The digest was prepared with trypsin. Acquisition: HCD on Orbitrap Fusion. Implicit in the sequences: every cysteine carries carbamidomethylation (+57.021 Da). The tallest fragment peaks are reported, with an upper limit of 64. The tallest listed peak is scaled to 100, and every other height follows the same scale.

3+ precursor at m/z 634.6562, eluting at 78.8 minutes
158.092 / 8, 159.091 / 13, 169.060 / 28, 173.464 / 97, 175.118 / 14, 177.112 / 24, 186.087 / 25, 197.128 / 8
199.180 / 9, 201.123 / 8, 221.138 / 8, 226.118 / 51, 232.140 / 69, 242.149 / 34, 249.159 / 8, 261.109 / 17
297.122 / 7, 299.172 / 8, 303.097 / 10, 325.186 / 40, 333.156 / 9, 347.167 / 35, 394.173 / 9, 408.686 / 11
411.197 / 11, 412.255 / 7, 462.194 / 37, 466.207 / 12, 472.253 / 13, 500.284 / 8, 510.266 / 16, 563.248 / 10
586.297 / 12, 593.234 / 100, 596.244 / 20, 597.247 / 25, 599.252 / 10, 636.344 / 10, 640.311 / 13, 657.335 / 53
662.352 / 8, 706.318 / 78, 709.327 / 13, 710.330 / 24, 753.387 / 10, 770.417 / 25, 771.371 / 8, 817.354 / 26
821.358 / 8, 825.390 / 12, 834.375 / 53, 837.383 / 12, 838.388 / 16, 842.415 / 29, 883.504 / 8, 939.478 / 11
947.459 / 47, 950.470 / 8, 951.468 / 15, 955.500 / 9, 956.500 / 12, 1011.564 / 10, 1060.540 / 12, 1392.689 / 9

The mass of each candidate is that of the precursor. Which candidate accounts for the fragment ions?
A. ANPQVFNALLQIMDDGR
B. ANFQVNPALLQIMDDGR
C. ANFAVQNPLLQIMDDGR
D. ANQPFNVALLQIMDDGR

The peptide is ANPQVFNALLQIMDDGR (A). Matched b and y ions by option: 18 for A, 15 for B, 14 for C and 15 for D.

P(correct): 99%
Peak identities: 175.118 is y1 | 232.140 is y2 | 347.167 is y3 | 462.194 is y4 | 593.234 is y5 | 297.122 is y5²⁺ | 706.318 is y6 | 834.375 is y7 | 947.459 is y8 | 1060.540 is y9 | 1392.689 is y12 | 186.087 is b2 | 411.197 is b4 | 510.266 is b5 | 657.335 is b6 | 771.371 is b7 | 842.415 is b8 | 955.500 is b9 | 817.354 is y7-NH3 | 408.686 is y7-H2O²⁺ | 169.060 is b2-NH3 | 394.173 is b4-NH3 | 640.311 is b6-NH3 | 825.390 is b8-NH3 | 158.092 is a2 | 226.118 is internal PQ | 242.149 is internal LQ | 299.172 is internal NAL | 325.186 is internal PQV | 333.156 is internal FNA | 412.255 is internal NALL | 472.253 is internal PQVF | 586.297 is internal PQVFN